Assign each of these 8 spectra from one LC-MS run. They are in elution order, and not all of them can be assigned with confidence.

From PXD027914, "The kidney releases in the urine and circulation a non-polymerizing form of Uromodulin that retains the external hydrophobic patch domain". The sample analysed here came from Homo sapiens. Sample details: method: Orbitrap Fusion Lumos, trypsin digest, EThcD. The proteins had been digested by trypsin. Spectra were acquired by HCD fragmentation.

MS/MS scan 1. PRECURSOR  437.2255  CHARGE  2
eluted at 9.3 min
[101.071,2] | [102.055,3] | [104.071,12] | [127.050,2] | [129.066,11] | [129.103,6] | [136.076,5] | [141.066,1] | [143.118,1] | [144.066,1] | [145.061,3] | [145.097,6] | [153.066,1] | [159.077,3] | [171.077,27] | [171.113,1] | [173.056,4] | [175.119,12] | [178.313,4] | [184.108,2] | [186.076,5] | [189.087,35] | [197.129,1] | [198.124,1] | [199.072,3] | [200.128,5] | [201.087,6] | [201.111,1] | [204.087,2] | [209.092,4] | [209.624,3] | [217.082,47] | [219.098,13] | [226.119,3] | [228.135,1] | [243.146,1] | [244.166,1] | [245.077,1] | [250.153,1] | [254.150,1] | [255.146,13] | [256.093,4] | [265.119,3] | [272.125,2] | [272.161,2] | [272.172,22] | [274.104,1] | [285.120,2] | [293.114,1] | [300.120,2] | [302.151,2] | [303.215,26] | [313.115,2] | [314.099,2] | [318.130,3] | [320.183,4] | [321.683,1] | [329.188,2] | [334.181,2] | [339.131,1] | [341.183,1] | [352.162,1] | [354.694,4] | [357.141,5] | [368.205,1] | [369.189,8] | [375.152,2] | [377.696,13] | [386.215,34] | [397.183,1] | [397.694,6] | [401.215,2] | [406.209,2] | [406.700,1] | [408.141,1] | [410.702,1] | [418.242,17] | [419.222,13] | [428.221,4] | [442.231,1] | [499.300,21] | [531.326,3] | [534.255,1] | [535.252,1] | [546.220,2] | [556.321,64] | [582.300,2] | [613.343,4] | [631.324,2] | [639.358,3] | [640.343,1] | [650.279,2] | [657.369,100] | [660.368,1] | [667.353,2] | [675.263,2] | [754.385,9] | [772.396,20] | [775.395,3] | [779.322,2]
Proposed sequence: TDTGINPR
Match confidence: confident
Competing matches: none close
Explained peaks: {"175.119": "y1", "272.172": "y2", "386.215": "y3", "499.300": "y4", "250.153": "y4++", "556.321": "y5", "657.369": "y6", "329.188": "y6++", "772.396": "y7", "217.082": "b2", "318.130": "b3", "375.152": "b4", "255.146": "y2-NH3", "368.205": "y3-H2O", "369.189": "y3-NH3", "639.358": "y6-H2O", "640.343": "y6-NH3", "320.183": "y6-H2O++", "754.385": "y7-H2O", "377.696": "y7-H2O++", "199.072": "b2-H2O", "300.120": "b3-H2O", "357.141": "b4-H2O", "189.087": "a2", "428.221": "precursor-H2O++", "141.066": "TG-H2O internal", "143.118": "GI-CO internal", "159.077": "TG internal", "171.113": "GI internal", "228.135": "IN internal", "254.150": "TGI-H2O internal", "256.093": "DTG-H2O internal", "272.161": "TGI internal", "274.104": "DTG internal"}

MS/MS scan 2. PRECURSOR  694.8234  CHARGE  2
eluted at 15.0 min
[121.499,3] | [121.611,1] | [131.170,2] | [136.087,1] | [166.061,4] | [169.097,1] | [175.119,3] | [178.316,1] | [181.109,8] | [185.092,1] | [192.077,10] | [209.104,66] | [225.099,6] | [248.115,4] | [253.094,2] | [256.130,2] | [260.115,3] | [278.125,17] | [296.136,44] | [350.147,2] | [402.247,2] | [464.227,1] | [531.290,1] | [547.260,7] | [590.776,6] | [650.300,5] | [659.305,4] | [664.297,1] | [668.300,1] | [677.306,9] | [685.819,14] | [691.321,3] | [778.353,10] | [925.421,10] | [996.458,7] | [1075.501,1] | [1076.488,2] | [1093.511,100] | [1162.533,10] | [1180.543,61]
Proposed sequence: AHSPAFSC[Carbamidomethyl]EQVR
Match confidence: confident
Competing matches: none close
Explained peaks: {"175.119": "y1", "402.247": "y3", "531.290": "y4", "691.321": "y5", "778.353": "y6", "925.421": "y7", "996.458": "y8", "1093.511": "y9", "547.260": "y9++", "1180.543": "y10", "590.776": "y10++", "659.305": "y11++", "209.104": "b2", "296.136": "b3", "464.227": "b5", "1075.501": "y9-H2O", "1076.488": "y9-NH3", "1162.533": "y10-H2O", "650.300": "y11-H2O++", "278.125": "b3-H2O", "181.109": "a2", "685.819": "precursor-H2O++", "169.097": "PA internal", "185.092": "SP internal", "225.099": "HS internal", "256.130": "SPA internal"}

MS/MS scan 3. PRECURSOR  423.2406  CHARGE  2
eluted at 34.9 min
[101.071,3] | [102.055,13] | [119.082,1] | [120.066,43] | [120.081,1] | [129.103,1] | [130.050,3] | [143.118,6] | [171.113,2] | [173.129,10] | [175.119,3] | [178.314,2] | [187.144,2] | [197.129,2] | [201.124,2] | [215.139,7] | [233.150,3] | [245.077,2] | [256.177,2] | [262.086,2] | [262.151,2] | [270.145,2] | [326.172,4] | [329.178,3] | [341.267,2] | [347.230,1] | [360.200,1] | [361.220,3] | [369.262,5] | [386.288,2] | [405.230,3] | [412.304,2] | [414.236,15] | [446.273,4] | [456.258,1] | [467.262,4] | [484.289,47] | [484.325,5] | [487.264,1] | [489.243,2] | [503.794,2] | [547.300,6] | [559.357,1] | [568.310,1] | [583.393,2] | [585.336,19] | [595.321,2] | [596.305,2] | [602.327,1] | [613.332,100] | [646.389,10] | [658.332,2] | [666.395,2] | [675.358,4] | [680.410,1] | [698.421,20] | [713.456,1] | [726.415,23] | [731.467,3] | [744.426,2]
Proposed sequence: RVLDELT
Match confidence: likely
Competing matches: RVLDEIT - unlikely
The I/L forms fit the peaks equally well.
Explained peaks (first sequence): {"120.066": "y1", "233.150": "y2", "256.177": "b2", "369.262": "b3", "484.289": "b4", "613.332": "b5", "726.415": "b6", "102.055": "y1-H2O", "215.139": "y2-H2O", "467.262": "b4-NH3", "595.321": "b5-H2O", "596.305": "b5-NH3", "341.267": "a3", "585.336": "a5", "698.421": "a6", "414.236": "precursor-H2O++", "245.077": "DE internal"}

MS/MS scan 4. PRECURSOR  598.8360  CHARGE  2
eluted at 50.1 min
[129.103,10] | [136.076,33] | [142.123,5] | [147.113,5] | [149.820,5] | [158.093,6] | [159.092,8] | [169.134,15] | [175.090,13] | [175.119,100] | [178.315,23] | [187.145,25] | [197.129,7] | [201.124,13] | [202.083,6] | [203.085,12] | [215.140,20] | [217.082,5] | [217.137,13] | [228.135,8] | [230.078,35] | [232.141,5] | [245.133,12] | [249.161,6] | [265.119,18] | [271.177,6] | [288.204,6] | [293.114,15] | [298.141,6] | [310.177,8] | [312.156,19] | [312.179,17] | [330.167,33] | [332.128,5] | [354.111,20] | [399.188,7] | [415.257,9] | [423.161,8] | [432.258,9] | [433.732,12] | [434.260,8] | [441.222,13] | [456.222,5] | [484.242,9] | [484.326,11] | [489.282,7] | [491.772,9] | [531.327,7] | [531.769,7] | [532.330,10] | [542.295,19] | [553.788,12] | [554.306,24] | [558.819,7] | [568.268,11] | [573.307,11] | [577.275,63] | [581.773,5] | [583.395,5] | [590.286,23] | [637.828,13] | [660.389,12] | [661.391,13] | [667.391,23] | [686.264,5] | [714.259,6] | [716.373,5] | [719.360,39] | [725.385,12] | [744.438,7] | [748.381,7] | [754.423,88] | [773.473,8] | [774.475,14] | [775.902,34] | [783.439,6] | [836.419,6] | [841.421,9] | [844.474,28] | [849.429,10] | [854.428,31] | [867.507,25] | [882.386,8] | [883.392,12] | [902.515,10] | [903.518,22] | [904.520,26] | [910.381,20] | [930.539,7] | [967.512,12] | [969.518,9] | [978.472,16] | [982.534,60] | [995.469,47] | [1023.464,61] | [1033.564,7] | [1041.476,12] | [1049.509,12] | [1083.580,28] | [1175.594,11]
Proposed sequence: ITDISLLEHR
Match confidence: confident
Competing matches: none close
Explained peaks: {"175.119": "y1", "312.179": "y2", "441.222": "y3", "554.306": "y4", "667.391": "y5", "754.423": "y6", "867.507": "y7", "434.260": "y7++", "982.534": "y8", "491.772": "y8++", "1083.580": "y9", "542.295": "y9++", "215.140": "b2", "330.167": "b3", "158.093": "y1-NH3", "197.129": "b2-H2O", "312.156": "b3-H2O", "187.145": "a2"}

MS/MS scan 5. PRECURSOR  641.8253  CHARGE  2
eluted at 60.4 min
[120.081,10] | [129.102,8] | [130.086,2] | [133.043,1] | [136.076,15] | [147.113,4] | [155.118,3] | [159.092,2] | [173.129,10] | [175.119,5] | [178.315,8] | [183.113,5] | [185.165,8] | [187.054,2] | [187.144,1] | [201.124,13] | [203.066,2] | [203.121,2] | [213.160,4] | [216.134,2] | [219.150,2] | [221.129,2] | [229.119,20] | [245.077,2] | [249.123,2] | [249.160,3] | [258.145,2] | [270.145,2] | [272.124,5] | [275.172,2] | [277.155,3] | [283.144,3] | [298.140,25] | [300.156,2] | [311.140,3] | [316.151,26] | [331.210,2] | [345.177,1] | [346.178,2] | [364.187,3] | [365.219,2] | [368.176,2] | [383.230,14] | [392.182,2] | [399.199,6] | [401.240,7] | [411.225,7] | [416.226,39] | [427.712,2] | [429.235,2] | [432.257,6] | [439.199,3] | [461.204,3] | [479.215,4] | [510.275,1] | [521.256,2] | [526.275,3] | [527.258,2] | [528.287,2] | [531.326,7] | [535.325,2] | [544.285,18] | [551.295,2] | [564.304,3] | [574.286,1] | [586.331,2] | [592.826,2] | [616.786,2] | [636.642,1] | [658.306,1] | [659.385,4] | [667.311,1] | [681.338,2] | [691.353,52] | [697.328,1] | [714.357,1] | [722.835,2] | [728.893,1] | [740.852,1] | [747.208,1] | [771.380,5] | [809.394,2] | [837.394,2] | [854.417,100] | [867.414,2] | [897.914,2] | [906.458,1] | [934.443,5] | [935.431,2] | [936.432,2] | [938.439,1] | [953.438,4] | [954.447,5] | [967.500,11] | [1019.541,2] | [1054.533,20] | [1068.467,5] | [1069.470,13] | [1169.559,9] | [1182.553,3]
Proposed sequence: LDSIYFQPGSR
Match confidence: confident
Competing matches: none close
Explained peaks: {"175.119": "y1", "416.226": "y4", "544.285": "y5", "691.353": "y6", "346.178": "y6++", "854.417": "y7", "427.712": "y7++", "967.500": "y8", "1054.533": "y9", "1169.559": "y10", "229.119": "b2", "316.151": "b3", "429.235": "b4", "399.199": "y4-NH3", "526.275": "y5-H2O", "527.258": "y5-NH3", "837.394": "y7-NH3", "298.140": "b3-H2O", "411.225": "b4-H2O", "574.286": "b5-H2O", "201.124": "a2", "401.240": "a4", "203.066": "DS internal", "249.160": "IY-CO internal", "277.155": "IY internal", "283.144": "YF-CO internal", "311.140": "YF internal", "364.187": "SIY internal", "439.199": "YFQ internal", "479.215": "DSIY internal", "120.081": "imm. F", "136.076": "imm. Y"}

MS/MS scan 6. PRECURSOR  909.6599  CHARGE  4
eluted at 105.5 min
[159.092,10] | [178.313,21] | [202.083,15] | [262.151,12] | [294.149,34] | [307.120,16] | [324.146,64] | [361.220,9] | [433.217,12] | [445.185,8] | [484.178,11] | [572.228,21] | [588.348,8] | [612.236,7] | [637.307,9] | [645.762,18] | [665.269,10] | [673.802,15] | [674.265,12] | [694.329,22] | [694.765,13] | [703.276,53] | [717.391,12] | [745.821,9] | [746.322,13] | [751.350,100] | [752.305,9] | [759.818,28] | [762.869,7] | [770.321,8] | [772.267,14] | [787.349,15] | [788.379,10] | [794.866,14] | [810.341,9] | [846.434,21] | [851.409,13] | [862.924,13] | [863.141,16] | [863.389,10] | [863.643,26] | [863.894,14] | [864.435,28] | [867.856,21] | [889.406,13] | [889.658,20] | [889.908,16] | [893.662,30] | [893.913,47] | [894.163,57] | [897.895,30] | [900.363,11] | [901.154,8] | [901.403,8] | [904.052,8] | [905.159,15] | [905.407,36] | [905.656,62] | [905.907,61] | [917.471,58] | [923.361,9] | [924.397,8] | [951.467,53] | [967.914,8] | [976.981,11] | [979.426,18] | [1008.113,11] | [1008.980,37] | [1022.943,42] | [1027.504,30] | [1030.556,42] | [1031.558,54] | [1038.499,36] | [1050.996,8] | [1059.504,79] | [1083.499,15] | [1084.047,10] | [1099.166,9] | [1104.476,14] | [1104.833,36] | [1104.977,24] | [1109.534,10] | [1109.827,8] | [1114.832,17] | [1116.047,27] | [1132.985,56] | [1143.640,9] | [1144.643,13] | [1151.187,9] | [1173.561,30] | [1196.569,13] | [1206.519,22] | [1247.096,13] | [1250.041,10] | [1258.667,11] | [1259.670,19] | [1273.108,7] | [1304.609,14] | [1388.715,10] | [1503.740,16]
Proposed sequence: WHC[Carbamidomethyl]QC[Carbamidomethyl]KQDFN[Deamidated]ITDISLLEHRLEC[Carbamidomethyl]GANDM[Oxidation]K
Match confidence: confident
Competing matches: none close
Explained peaks: {"294.149": "y2", "673.802": "y11++", "794.866": "y13++", "851.409": "y14++", "951.467": "y16++", "1008.980": "y17++", "1059.504": "y18++", "1116.047": "y19++", "1173.561": "y20++", "1247.096": "y21++", "1304.609": "y22++", "1104.833": "y27+++", "863.141": "y28++++", "324.146": "b2", "484.178": "b3", "612.236": "b4", "772.267": "b5", "900.363": "b6", "572.228": "b8++", "645.762": "b9++", "703.276": "b10++", "759.818": "b11++", "810.341": "b12++", "867.856": "b13++", "924.397": "b14++", "967.914": "b15++", "1114.832": "b27+++", "762.869": "y13-CH4SO++", "976.981": "y17-CH4SO++", "1027.504": "y18-CH4SO++", "1050.996": "y18-NH3++", "1084.047": "y19-CH4SO++", "694.765": "b10-NH3++", "893.662": "precursor-CH4SO++++", "905.159": "precursor-H2O++++", "905.407": "precursor-NH3++++", "159.092": "imm. W", "863.389": "y28++++ isotope", "863.643": "y28++++ 2nd isotope", "863.894": "y28++++ 3rd isotope", "893.913": "precursor-CH4SO++++ isotope", "894.163": "precursor-CH4SO++++ 2nd isotope", "905.656": "precursor-NH3++++ isotope", "905.907": "precursor-NH3++++ 2nd isotope"}

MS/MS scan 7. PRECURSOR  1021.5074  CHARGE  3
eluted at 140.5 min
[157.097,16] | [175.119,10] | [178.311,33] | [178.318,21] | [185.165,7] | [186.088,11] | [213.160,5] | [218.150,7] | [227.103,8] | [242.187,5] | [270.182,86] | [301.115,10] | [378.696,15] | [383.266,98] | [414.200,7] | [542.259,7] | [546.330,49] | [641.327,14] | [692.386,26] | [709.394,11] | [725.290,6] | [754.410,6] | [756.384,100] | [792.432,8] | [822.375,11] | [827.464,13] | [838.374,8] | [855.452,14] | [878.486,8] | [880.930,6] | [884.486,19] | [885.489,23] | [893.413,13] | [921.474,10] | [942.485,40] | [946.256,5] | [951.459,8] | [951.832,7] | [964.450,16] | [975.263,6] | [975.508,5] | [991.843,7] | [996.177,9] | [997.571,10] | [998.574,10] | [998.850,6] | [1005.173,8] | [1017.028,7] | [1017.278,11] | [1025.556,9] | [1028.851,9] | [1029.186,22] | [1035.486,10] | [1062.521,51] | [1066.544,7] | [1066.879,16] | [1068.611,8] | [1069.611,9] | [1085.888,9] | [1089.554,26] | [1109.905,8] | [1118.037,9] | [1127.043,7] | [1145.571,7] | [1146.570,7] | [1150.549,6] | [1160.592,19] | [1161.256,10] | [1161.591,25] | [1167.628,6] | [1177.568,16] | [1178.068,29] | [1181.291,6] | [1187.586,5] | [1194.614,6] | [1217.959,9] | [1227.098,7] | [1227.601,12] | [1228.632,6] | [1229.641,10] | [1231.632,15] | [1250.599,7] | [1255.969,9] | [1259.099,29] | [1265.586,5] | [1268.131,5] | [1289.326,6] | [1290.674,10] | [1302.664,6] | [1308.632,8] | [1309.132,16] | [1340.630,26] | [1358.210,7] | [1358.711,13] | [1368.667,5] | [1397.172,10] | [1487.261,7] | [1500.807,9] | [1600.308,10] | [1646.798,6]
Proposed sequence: [Carbamyl]-IILYYTEPGSHVSQEAAAFSVPVM[Oxidation]THR
Match confidence: probable
Competing matches: none close
Explained peaks: {"175.119": "y1", "756.384": "y6", "378.696": "y6++", "855.452": "y7", "942.485": "y8", "1089.554": "y9", "1160.592": "y10", "1231.632": "y11", "1302.664": "y12", "1646.798": "y15", "1062.521": "y20++", "1127.043": "y21++", "1177.568": "y22++", "1259.099": "y23++", "1340.630": "y24++", "1397.172": "y25++", "157.097": "b1", "270.182": "b2", "383.266": "b3", "546.330": "b4", "709.394": "b5", "880.930": "b15++", "641.327": "y5-H2O", "692.386": "y6-CH4SO", "878.486": "y8-CH4SO", "1025.556": "y9-CH4SO", "1167.628": "y11-CH4SO", "1118.037": "y21-H2O++", "1145.571": "y22-CH4SO++", "1227.098": "y23-CH4SO++", "1308.632": "y24-CH4SO++", "792.432": "b6-H2O", "921.474": "b7-H2O", "242.187": "a2", "227.103": "EP internal", "1161.591": "y10 isotope", "1178.068": "y22++ isotope", "1227.601": "y23-CH4SO++ isotope", "1309.132": "y24-CH4SO++ isotope"}

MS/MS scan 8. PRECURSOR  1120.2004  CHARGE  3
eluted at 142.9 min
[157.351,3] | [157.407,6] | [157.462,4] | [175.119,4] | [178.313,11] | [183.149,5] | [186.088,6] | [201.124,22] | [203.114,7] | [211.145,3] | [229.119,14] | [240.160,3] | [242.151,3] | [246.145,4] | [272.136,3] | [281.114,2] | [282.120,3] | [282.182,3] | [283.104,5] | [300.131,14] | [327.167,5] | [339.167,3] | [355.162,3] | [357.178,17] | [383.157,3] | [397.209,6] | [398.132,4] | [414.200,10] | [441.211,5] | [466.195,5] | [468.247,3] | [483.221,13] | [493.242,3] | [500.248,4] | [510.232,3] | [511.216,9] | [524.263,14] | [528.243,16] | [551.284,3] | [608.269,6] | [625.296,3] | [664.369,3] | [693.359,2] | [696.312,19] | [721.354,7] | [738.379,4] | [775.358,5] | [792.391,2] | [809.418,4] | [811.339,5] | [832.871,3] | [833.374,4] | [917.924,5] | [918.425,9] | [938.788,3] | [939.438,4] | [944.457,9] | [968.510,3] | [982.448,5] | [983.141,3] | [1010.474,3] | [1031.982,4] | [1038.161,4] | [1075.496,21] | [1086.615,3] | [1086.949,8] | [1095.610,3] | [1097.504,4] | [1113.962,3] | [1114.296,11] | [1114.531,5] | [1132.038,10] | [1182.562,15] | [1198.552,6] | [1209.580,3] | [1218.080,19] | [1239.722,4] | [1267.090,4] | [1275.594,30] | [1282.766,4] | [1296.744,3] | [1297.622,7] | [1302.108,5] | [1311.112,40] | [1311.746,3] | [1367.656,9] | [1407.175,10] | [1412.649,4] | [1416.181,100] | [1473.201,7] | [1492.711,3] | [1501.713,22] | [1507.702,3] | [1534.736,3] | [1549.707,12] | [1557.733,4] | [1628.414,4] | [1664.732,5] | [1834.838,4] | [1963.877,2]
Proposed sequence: DLQGNPIAN[Deamidated]ATISVEGIDHDVTSAKDGDYWR
Match confidence: confident
Competing matches: none close
Explained peaks: {"175.119": "y1", "524.263": "y3", "696.312": "y5", "811.339": "y6", "939.438": "y7", "1010.474": "y8", "1097.504": "y9", "1198.552": "y10", "1297.622": "y11", "1412.649": "y12", "1549.707": "y13", "775.358": "y13++", "1664.732": "y14", "832.871": "y14++", "1834.838": "y16", "917.924": "y16++", "1963.877": "y17", "982.448": "y17++", "1031.982": "y18++", "1075.496": "y19++", "1132.038": "y20++", "1182.562": "y21++", "1218.080": "y22++", "1275.594": "y23++", "1311.112": "y24++", "1367.656": "y25++", "1416.181": "y26++", "1473.201": "y27++", "1501.713": "y28++", "229.119": "b2", "357.178": "b3", "414.200": "b4", "528.243": "b5", "625.296": "b6", "738.379": "b7", "809.418": "b8", "1267.090": "y23-NH3++", "1302.108": "y24-H2O++", "1407.175": "y26-H2O++", "1492.711": "y28-H2O++", "339.167": "b3-H2O", "510.232": "b5-H2O", "511.216": "b5-NH3", "608.269": "b6-NH3", "721.354": "b7-NH3", "792.391": "b8-NH3", "201.124": "a2", "500.248": "a5", "1114.531": "precursor-NH3+++", "183.149": "PI-CO internal", "186.088": "QG internal", "211.145": "PI internal", "242.151": "LQ internal", "282.182": "PIA internal", "300.131": "QGN internal", "397.209": "PIAN[Deamidated] internal", "468.247": "PIAN[Deamidated]A internal", "833.374": "y14++ isotope", "918.425": "y16++ isotope"}